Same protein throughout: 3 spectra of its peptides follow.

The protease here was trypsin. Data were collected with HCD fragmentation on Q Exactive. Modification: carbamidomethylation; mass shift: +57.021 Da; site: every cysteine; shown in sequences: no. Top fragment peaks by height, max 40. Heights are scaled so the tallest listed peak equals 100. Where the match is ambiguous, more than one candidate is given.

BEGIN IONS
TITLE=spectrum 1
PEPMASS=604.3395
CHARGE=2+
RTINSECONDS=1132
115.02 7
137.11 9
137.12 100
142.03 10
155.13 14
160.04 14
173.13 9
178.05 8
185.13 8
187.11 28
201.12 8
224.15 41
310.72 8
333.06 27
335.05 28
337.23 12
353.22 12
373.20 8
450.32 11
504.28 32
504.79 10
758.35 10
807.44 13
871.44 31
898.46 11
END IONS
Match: ISK(+8)LEQQM(ox)AK(+8)
Assignment confidence: high
Other contenders: nothing close
Matched peaks:
ion	m/z
y(1)	155.13
y(3)	373.20
y(6)	758.35
y(7)	871.44
y(8)²⁺	504.28
b(2)	201.12
b(3)	337.23
b(4)	450.32
y(1)-H2O	137.12
y(7)-CH4SO	807.44
a(2)	173.13

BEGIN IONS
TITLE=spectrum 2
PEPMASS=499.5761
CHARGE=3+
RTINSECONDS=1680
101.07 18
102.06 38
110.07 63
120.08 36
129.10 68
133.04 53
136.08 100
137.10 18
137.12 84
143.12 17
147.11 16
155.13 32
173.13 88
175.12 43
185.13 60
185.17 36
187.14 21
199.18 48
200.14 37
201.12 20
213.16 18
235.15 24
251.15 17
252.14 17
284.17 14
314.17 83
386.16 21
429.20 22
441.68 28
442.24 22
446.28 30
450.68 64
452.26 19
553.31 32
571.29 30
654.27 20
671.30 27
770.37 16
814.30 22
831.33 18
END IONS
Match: SIK(+8)DTICNQDER(+10)
Assignment confidence: high
Other contenders: nothing close
Matched peaks:
ion	m/z
y(1)	185.13
y(2)	314.17
y(3)	429.20
y(5)	671.30
y(6)	831.33
b(2)	201.12
b(4)	452.26
b(5)	553.31
y(5)-NH3	654.27
y(6)-NH3	814.30
a(2)	173.13
immonium Q	101.07
immonium E	102.06
immonium C(cam)	133.04

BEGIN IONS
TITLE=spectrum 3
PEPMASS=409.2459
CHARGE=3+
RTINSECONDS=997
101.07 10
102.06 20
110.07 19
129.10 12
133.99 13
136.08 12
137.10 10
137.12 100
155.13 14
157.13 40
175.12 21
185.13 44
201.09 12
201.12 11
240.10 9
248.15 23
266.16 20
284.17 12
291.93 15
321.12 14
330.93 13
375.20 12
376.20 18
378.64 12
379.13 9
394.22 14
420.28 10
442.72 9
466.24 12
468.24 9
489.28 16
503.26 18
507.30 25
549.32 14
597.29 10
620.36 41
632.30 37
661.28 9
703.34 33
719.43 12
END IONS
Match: K(+8)QEIVAEK(+8)EK(+8)
Assignment confidence: high
Other contenders: nothing close
Matched peaks:
ion	m/z
y(1)	155.13
y(2)	284.17
y(3)	420.28
y(4)	549.32
y(5)	620.36
y(6)	719.43
b(3)	394.22
b(4)	507.30
y(1)-H2O	137.12
y(2)-H2O	266.16
b(2)-NH3	248.15
int AEK(+8)E	466.24
immonium Q	101.07
immonium E	102.06

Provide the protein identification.
Coronin-1C (CORO1C, Q9ULV4, Homo sapiens).

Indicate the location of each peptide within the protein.
KQEIVAEKEK (205-214), SIKDTICNQDER (450-461), ISKLEQQMAK (462-471).

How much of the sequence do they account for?
That is 32 of 474 residues, so 7%.